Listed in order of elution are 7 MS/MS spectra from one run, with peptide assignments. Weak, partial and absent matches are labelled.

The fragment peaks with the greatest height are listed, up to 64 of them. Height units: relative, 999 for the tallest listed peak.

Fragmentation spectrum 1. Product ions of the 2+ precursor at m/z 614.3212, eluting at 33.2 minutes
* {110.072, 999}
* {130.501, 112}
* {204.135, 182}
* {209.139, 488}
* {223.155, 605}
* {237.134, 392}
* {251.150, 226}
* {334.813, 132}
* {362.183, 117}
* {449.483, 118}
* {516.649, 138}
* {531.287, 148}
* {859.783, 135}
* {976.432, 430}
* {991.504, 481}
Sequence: HVIGESNSTVGK, tentative, 60% / other, tentative, 40%
Ion assignments: imm. H 110.072; y2+ 204.135; a2+ 209.139; b2+ 237.134; y10+ 991.504

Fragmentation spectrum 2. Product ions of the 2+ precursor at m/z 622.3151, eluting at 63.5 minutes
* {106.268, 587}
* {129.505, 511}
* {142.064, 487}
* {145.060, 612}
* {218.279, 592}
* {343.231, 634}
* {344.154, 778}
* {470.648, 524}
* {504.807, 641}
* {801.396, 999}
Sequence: SGAGAVEAEEPVK, fairly confident, 90%
Ion assignments: b2+ 145.060; y3+ 343.231; b5+ 344.154; y7+ 801.396

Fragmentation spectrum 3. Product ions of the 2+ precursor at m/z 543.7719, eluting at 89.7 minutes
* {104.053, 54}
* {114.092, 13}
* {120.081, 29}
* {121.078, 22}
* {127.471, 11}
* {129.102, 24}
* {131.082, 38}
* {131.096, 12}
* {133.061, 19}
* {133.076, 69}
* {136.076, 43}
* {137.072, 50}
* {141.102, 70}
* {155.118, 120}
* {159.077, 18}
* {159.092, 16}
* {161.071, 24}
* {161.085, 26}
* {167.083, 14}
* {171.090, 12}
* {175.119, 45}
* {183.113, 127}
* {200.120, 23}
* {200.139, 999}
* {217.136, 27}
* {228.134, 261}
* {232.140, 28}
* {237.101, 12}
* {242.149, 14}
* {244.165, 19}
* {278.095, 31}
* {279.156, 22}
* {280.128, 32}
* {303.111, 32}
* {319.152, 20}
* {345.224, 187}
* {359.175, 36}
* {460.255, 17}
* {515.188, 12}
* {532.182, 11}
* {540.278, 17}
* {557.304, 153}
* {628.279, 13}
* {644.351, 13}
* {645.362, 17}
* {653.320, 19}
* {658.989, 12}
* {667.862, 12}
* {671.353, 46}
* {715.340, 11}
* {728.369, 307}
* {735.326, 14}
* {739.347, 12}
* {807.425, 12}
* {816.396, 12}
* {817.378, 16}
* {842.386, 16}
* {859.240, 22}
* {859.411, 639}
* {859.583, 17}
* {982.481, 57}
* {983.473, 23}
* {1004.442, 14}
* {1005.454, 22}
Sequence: NIMGNPDLGR, confident, 99%
Ion assignments: imm. M 104.053; y1+ 175.119; a2+ 200.139; b2+ 228.134; y2+ 232.140; y5++ 279.156; int MGN 303.111; y3+ 345.224; b3+ 359.175; y4+ 460.255; y5-NH3+ 540.278; y5+ 557.304; y6+ 671.353; y7+ 728.369; y8-NH3+ 842.386; y8+ 859.411

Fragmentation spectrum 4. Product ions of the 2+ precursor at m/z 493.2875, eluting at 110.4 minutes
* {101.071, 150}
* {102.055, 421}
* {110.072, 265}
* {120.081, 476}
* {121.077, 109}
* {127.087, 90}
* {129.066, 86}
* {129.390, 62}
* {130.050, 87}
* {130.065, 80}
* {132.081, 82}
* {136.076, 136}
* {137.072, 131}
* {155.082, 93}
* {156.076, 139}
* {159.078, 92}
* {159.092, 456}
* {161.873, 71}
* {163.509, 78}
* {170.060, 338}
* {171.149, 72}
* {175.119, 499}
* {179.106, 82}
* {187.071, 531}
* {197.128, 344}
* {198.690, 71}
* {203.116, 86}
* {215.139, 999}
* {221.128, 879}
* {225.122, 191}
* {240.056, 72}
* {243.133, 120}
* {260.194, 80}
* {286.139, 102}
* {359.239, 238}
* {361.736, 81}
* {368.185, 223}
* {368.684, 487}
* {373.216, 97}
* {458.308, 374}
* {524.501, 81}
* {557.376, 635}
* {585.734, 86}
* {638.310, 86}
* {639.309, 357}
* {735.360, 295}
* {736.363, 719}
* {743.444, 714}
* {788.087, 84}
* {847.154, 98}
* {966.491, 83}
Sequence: EIGEVVALR, confident, 99%
Ion assignments: a1+ 102.055; y1+ 175.119; a2+ 215.139; b2-H2O+ 225.122; b2+ 243.133; int GEV 286.139; y3+ 359.239; y4+ 458.308; y5+ 557.376; y7+ 743.444

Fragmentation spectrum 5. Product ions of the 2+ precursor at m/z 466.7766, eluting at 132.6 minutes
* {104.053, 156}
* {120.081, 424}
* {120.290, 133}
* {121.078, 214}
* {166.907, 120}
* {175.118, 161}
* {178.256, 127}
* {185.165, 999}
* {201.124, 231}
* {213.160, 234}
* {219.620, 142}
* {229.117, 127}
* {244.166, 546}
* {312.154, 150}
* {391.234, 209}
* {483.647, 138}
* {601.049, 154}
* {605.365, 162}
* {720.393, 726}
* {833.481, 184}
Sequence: VIDITFPK, confident, 99%
Ion assignments: imm. F 120.081; a2+ 185.165; int ID-CO 201.124; b2+ 213.160; int ID 229.117; y2+ 244.166; y3+ 391.234; y5+ 605.365; y6+ 720.393; y7+ 833.481

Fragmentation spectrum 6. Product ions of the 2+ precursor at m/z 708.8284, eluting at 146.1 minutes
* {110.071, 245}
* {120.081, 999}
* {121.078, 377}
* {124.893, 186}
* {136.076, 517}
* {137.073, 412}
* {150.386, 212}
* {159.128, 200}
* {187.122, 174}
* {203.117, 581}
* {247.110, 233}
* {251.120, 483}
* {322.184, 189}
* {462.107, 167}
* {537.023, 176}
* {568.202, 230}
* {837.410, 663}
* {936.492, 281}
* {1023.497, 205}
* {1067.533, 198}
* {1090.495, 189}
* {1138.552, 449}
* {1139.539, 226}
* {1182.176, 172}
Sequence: FMDSVGSELEFR, fairly confident, 90%
Ion assignments: imm. F 120.081; a2+ 251.120; y2+ 322.184; y7+ 837.410; y8+ 936.492; y9+ 1023.497; y10+ 1138.552

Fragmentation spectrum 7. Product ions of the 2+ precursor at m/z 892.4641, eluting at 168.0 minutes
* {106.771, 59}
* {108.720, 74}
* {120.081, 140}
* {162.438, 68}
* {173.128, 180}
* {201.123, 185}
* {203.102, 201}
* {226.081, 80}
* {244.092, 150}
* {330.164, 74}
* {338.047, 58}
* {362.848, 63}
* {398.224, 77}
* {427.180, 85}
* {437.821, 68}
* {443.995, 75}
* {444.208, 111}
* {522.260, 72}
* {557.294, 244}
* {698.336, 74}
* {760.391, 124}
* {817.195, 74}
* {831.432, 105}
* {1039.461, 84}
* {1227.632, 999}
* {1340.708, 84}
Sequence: SLENLPADLASAIQEGR, fairly confident, 90%
Ion assignments: a2+ 173.128; b2+ 201.123; int EN-H2O 226.081; int EN 244.092; b3+ 330.164; b4-NH3+ 427.180; b4+ 444.208; b5+ 557.294; y7+ 760.391; y8+ 831.432; y12+ 1227.632; y13+ 1340.708

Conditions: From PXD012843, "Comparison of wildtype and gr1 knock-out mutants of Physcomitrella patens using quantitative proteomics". The biological source of the sample is Physcomitrium patens. Recorded for this sample: material: protonema; treatment: high light; time: 1 h; mixed genotypes: wild type background (plastid roGFP2 sensor line) and gr1 knockout. The proteins were cleaved with trypsin. Spectra from Q Exactive, fragmentation method HCD.